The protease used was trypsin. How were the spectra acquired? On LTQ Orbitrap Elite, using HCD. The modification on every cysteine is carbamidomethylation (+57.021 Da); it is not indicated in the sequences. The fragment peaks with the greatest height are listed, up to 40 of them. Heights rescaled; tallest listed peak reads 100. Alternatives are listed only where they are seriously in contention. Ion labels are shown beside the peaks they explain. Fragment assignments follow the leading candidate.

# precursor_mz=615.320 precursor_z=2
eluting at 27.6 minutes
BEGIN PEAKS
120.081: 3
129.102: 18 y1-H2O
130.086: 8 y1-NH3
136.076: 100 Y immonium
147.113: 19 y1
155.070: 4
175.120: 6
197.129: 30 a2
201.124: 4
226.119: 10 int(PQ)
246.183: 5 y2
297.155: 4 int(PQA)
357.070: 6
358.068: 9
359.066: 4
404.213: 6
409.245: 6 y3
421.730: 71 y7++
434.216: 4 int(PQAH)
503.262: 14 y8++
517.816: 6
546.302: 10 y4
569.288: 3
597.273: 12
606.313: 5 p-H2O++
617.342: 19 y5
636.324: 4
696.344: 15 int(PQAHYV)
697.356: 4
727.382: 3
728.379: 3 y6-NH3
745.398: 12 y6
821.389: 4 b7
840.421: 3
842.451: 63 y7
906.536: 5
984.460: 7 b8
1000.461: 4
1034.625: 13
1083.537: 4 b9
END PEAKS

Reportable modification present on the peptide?
Yes, it is modified: cyclisation to pyroglutamate on the N-terminus.

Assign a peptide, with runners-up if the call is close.
(pyro)-QIYPQAHYVK 99%